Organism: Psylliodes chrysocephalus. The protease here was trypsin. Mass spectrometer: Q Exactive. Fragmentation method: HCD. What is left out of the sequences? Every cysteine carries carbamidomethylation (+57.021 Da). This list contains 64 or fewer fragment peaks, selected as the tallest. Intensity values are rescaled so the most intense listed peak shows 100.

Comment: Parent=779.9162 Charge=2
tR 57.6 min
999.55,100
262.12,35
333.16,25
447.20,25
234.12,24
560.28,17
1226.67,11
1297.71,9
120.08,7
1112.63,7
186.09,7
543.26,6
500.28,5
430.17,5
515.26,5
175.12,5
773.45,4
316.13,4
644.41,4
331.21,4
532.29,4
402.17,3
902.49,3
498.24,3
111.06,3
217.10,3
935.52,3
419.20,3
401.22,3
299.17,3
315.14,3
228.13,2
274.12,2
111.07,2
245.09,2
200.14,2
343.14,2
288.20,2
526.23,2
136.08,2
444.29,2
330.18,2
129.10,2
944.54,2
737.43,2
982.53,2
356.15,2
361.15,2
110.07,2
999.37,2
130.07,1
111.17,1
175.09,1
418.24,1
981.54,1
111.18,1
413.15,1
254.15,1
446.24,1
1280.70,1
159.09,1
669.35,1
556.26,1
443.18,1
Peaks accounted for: 120.08 = imm. F, 175.12 = y1, 186.09 = internal AN, 200.14 = internal NI-CO, 228.13 = internal NI, 234.12 = a2, 245.09 = b2-NH3, 262.12 = b2, 299.17 = internal ANI, 315.14 = b3-H2O, 316.13 = b3-NH3, 331.21 = y3, 333.16 = b3, 356.15 = internal PEE, 419.20 = a4, 430.17 = b4-NH3, 443.18 = internal PEES, 444.29 = y4, 446.24 = internal FANI, 447.20 = b4, 500.28 = y9++, 532.29 = a5, 543.26 = b5-NH3, 556.26 = internal PEESI, 560.28 = b5, 644.41 = y6, 669.35 = internal PEESII, 773.45 = y7, 902.49 = y8, 981.54 = y9-H2O, 982.53 = y9-NH3, 999.55 = y9, 1112.63 = y10, 1226.67 = y11, 1297.71 = y12
Assignment: NFANIPEESIIGVR
Estimated confidence: confident, 99%
PTMs: none
Cleavages seen: 10 of 13
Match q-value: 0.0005
Species: Psylliodes chrysocephalus